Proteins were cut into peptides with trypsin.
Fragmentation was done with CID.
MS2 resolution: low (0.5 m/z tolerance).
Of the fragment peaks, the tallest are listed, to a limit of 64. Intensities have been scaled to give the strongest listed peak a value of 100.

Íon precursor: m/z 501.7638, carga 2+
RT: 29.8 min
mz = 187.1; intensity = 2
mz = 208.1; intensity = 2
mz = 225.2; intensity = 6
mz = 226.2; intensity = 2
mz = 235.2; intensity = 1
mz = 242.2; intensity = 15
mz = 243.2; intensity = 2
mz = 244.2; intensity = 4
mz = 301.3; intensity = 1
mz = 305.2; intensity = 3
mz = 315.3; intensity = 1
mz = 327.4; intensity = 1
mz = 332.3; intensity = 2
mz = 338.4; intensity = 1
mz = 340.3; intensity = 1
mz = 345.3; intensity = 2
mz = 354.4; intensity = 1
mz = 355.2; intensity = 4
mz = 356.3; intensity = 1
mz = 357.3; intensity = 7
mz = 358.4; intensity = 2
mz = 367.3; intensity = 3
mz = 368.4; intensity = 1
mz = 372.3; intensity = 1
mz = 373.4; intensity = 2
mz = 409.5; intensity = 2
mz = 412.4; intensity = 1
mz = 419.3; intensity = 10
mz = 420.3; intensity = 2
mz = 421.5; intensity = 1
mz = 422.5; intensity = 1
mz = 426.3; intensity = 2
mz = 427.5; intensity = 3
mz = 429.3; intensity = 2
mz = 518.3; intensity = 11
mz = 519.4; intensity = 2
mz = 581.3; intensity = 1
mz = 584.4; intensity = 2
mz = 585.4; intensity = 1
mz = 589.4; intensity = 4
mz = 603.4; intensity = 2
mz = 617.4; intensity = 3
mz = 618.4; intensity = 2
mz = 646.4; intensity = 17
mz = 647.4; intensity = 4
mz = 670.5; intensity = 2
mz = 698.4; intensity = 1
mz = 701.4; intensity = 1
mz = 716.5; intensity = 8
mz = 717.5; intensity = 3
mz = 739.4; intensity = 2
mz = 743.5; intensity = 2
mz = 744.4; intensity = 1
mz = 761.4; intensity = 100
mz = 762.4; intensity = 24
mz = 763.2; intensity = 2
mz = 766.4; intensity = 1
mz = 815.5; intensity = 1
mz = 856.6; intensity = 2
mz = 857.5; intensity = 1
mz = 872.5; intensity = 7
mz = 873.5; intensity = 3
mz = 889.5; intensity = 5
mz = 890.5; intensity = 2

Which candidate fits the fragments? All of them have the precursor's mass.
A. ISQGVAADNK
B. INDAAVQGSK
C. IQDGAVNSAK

C = IQDGAVNSAK. In terms of matched b and y ions, the counts are 4 for A, 6 for B and 12 for C.

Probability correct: 99%
Fragment annotation: 225.2 (b2-NH3), 242.2 (b2), 305.2 (y3), 357.3 (b3), 358.4 (b3 13C), 419.3 (y4), 420.3 (y4 13C), 518.3 (y5), 519.4 (y5 13C), 589.4 (y6), 646.4 (y7), 647.4 (y7 13C), 670.5 (a7), 761.4 (y8), 762.4 (y8 13C), 872.5 (y9-NH3), 873.5 (y9-NH3 13C), 889.5 (y9), 890.5 (y9 13C)